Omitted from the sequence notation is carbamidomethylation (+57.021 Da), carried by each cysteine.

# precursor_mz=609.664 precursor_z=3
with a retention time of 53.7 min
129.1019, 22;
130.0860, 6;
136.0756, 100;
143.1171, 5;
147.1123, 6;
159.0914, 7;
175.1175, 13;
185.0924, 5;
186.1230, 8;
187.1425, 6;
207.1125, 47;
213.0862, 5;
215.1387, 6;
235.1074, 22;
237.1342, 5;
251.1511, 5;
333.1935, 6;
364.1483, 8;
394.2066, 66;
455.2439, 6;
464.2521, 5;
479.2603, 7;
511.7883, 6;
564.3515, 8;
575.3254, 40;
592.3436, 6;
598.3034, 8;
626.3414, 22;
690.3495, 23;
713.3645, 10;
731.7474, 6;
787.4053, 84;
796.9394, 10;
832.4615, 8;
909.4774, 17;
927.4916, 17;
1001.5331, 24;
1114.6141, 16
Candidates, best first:
#1 YAEIVHLTLPDGTK(gg)R - very high, 99%
Molecular formula: C81H131N23O25; Calculated monoisotopic mass: 1825.9686 Da; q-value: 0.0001; Organism: Mus musculus; Order not shown by the fragments: I4-V5, G12-K14
Fragment matches: 136.0756 imm Y; 787.4053 y6; 394.2066 y6^2+; 207.1125 a2; 575.3254 y4; 1001.5331 y8; 690.3495 y5; 626.3414 y10^2+; 235.1074 b2; 909.4774 b8-H2O; 927.4916 b8; 1114.6141 y9; 175.1175 y1; 713.3645 b6; 796.9394 y13^2+; 832.4615 y14^2+; 364.1483 b3; 479.2603 int EIVH; 455.2439 b8-H2O^2+; 187.1425 int LT-CO; 215.1387 int LT; 511.7883 b9-H2O^2+; 213.0862 int PD; 464.2521 b8^2+; 237.1342 int VH; 251.1511 int HL; 185.0924 int PD-CO

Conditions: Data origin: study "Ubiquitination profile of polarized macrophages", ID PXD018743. Taxonomy: Mus musculus. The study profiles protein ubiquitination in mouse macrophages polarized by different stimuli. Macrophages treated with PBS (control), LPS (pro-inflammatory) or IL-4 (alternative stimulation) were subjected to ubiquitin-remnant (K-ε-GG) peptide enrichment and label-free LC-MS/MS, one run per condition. Sample details: material: macrophages; treatment: interleukin-4; extract: K-ε-GG ubiquitin remnant peptide enrichment. Protein cleavage by trypsin. Fragmentation: HCD; instrument: Q Exactive.